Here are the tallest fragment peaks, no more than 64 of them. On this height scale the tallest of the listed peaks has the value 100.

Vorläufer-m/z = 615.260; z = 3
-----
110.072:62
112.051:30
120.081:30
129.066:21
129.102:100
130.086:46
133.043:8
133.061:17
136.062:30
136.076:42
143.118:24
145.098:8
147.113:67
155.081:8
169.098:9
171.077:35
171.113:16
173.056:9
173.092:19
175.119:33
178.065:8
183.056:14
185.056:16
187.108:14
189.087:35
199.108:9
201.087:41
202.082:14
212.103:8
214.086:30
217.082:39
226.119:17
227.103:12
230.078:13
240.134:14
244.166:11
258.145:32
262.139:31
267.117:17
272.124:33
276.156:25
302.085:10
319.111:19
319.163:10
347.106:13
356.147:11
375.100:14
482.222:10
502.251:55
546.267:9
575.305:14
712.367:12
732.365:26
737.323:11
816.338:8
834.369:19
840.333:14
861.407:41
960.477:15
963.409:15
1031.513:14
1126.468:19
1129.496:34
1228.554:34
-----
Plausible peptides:
- TDGDSNKYESNMPEEK, probability 90%
Chemical formula: C74H114N20O33S | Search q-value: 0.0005 | Order not shown by the fragments: T1-D2, G3-K7, S10-M12, P13-E14
Annotation:
147.113 y1
276.156 y2
502.251 y4
834.369 y7
963.409 y8
1126.468 y9
217.082 b2
129.102 y1-H2O
130.086 y1-NH3
258.145 y2-H2O
840.333 b15-H2O++
189.087 a2
356.147 int. PEE
136.076 immonium Y

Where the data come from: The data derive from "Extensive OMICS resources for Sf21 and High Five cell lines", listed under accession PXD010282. The study's record names Spodoptera frugiperda and Trichoplusia ni. The protein sample was treated with trypsin for digestion. The software merged each recognised isotope cluster into one peak at charge 1.